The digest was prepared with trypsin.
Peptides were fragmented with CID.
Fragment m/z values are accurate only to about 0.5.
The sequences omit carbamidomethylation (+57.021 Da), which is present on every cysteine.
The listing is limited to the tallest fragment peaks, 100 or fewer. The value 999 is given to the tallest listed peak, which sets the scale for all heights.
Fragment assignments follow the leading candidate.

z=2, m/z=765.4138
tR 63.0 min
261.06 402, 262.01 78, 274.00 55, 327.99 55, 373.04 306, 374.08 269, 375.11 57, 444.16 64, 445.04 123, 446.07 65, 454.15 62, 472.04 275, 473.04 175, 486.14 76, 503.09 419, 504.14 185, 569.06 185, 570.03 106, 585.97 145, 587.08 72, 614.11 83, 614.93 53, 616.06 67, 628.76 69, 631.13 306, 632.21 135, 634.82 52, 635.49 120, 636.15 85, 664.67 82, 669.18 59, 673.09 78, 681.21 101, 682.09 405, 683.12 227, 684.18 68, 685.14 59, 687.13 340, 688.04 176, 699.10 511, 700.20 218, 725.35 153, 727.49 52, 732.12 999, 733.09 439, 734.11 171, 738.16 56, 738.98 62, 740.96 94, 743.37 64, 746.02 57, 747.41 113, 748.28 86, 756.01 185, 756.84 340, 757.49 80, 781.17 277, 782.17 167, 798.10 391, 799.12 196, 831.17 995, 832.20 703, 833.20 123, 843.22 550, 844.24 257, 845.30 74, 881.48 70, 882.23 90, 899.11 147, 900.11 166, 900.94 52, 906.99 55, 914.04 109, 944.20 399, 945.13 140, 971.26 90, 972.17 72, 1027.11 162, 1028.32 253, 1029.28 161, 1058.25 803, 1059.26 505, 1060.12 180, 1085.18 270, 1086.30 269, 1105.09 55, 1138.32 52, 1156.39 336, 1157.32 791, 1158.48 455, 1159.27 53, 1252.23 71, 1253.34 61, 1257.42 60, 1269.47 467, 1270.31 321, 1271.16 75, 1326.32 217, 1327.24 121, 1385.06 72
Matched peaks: 261.06: y3 +GGK; 503.09: y5 +EL; 631.13: y6 +Q; 732.12: y7 +T; 831.17: y8 +V; 944.20: y9 +L; 1058.25: y10 +N; 1157.32: y11 +V; 628.76: y12++ +V; 274.00: b3 +SGE; 373.04: b4 +V; 472.04: b5 +V; 585.97: b6 +N; 699.10: b7 +L; 798.10: b8 +V; 899.11: b9 +T; 1156.39: b11 +QE; 1269.47: b12 +L; 1326.32: b13 +G; 486.14: y5-NH3; 614.11: y6-NH3; 454.15: b5-H2O; 569.06: b6-NH3; 681.21: b7-H2O; 781.17: b8-NH3; 882.23: b9-NH3; 1138.32: b11-H2O; 444.16: a5; 756.01: p-H2O++; 504.14: y5 iso1; 587.08: b6 iso1; 632.21: y6 iso1; 700.20: b7 iso1; 733.09: y7 iso1; 782.17: b8-NH3 iso1; 799.12: b8 iso1; 945.13: y9 iso1; 1059.26: y10 iso1; 1158.48: y11 iso1; 1270.31: b12 iso1; 1327.24: b13 iso1
Top hit: SGEVVNLVTQELGGK
Confidence: 0.99
Next best: none
Modified residues: none | Molecular formula: C65H112N18O24 | Monoisotopic mass: 1528.8097 Da | Error: +2.2 ppm | Matched intensity: 60% | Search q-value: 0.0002 | Neutral mass: 1528.813 Da | Residues the ladder does not order: S1-E3, G14-K15